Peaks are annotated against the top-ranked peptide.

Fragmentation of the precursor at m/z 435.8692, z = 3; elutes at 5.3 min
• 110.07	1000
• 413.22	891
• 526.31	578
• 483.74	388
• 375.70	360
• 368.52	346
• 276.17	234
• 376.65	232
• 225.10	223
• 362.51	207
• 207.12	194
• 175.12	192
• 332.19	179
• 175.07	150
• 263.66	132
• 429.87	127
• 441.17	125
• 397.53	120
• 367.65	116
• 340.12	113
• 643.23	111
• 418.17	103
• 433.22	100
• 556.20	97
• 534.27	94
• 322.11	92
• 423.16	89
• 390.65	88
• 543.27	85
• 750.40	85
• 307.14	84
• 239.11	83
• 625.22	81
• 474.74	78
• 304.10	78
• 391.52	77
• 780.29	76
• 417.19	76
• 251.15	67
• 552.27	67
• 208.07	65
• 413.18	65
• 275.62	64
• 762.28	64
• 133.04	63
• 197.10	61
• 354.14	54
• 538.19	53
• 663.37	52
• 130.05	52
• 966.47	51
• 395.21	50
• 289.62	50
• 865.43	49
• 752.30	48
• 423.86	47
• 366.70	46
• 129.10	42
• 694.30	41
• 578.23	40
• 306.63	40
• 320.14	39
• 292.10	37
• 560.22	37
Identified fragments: y(1) +R (175.12); y(2) +T (276.17); y(3) +H (413.22); y(3)^2+ (207.12); y(4) +L (526.31); y(4)^2+ (263.66); y(5) +H (663.37); y(5)^2+ (332.19); y(6) +S (750.40); y(6)^2+ (375.70); y(7) +D (865.43); y(7)^2+ (433.22); y(8) +T (966.47); y(8)^2+ (483.74); y(9)^2+ +H (552.27); y(9)^3+ (368.52); y(10)^3+ +S (397.53); b(3) +DSH (340.12); b(4) +T (441.17); b(5) +D (556.20); b(6) +S (643.23); b(7) +H (780.29); b(7)^2+ (390.65); y(3)-H2O (395.21); y(6)-H2O^2+ (366.70); y(8)-H2O^2+ (474.74); y(9)-H2O^2+ (543.27); b(4)-H2O (423.16); b(5)-H2O (538.19); b(6)-H2O (625.22); b(7)-H2O (762.28); a(2) (175.07); a(4) (413.18); a(7) (752.30); parent-H2O^3+ (429.87); int. SH-CO (197.10); int. SH (225.10); int. HT (239.11); int. HL (251.15); int. HTD (354.14); immonium H (110.07)
Rank 1: DSHTDSHLHTR
Est. probability: 99%
Formula: C52H80N20O20; Precursor mass error: -0.0 ppm; Backbone bonds with an ion: 10 of 10; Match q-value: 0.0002; Observed mass: 1304.586 Da; Residues whose order the peaks leave open: none

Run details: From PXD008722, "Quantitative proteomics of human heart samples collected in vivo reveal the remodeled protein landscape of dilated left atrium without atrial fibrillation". The origin of the sample is Homo sapiens. Recorded for this sample: material: right atrium biopsy; clinical group: mitral valve regurgitation; fraction: 6. Proteins were digested with trypsin. Mass spectrometer: Q Exactive. Fragmentation method: HCD.